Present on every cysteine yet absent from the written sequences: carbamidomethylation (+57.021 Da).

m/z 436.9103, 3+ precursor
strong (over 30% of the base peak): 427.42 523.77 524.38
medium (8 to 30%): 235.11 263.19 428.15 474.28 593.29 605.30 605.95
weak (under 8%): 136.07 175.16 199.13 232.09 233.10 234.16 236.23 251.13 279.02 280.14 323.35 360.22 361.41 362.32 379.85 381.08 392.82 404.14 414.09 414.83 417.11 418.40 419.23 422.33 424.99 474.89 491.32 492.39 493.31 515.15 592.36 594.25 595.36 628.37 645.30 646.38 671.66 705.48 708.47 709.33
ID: VYVNKVEQTTK
Assignment confidence: secure
Other candidates: none close
Modifications: none; Monoisotopic mass: 1307.7085 Da; Error: +0.4 ppm; Intensity explained: 46%; Bonds covered: 4 of 10; Residues whose order the peaks leave open: N4-K5, V6-K11
Explained peaks:
136.07 immonium Y
235.11 a2
263.19 b2
362.32 b3
474.28 y8++
523.77 y9++
605.30 y10++
705.48 y6

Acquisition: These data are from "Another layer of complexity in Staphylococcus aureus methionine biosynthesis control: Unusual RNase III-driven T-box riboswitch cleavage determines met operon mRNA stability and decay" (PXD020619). Material from Staphylococcus aureus subsp. aureus str. Newman was analysed. Sample conditions: strain: Newman; material: cells; medium: chemically defined medium without methionine; treatment: methionine addition after methionine deprivation; dose: 10 mM methionine; time: 240 min after methionine addition; method: Orbitrap Elite, label-free. Peptides were generated by digestion with trypsin. Peptide fragmentation: CID. Fragments were measured at unit resolution, so match them within 0.5 m/z.